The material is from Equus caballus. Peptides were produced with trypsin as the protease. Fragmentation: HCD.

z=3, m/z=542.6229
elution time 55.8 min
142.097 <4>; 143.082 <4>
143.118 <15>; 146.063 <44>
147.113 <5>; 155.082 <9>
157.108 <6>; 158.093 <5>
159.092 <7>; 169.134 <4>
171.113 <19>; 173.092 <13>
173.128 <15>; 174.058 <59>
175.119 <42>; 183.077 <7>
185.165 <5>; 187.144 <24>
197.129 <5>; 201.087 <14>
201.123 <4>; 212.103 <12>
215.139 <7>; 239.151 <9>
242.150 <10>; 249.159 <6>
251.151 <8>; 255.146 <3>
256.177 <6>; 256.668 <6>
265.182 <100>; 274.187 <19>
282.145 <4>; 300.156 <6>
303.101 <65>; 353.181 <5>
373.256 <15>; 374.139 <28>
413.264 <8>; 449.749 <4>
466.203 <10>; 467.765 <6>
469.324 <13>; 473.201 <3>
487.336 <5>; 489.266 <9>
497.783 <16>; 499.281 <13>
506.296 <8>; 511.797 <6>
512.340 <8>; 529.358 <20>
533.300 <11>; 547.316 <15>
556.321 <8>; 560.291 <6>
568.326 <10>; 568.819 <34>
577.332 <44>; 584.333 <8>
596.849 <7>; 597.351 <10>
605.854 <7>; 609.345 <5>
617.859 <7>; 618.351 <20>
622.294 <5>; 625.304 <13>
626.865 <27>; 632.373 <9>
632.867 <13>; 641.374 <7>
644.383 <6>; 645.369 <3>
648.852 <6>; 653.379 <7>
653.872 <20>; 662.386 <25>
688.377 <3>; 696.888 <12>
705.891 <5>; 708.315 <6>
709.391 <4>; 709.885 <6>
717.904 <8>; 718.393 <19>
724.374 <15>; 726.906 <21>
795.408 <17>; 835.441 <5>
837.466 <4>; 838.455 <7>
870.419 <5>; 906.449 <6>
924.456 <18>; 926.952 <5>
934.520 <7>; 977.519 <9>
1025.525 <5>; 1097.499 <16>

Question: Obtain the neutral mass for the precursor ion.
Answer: Subtract 1.00728 from the m/z and multiply the result by 3: 1624.847 Da.

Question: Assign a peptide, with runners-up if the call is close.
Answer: [+42.0106]-MEAVAAPNRDVRVR - 0.99

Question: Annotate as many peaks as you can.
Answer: 143.082 (AA internal) | 143.118 (AV-CO internal) | 146.063 (a(1)) | 157.108 (y(1)-H2O) | 158.093 (y(1)-NH3) | 171.113 (AV internal) | 173.092 (EA-CO internal) | 174.058 (b(1)) | 175.119 (y(1)) | 183.077 (EA-H2O internal) | 201.087 (EA internal) | 212.103 (PN internal) | 242.150 (AVA internal) | 256.177 (y(2)-H2O) | 256.668 (y(4)-NH3++) | 265.182 (y(4)++) | 274.187 (y(2)) | 282.145 (EAV-H2O internal) | 300.156 (EAV internal) | 303.101 (b(2)) | 374.139 (b(3)) | 413.264 (y(3)-NH3) | 497.783 (y(8)-NH3++) | 506.296 (y(8)++) | 529.358 (y(4)) | 533.300 (y(9)-NH3++) | 568.326 (y(10)-H2O++) | 568.819 (y(10)-NH3++) | 577.332 (y(10)++) | 617.859 (y(11)-H2O++) | 618.351 (y(11)-NH3++) | 626.865 (y(11)++) | 644.383 (y(5)) | 653.379 (y(12)-H2O++) | 653.872 (y(12)-NH3++) | 662.386 (y(12)++) | 717.904 (y(13)-H2O++) | 718.393 (y(13)-NH3++) | 726.906 (y(13)++) | 1097.499 (b(10))

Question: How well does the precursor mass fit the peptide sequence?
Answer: Theoretical m/z = 542.6229, thus error = +0.1 ppm.

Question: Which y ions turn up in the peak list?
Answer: y1, y2, y4, y5, y8, y10, y11, y12 and y13.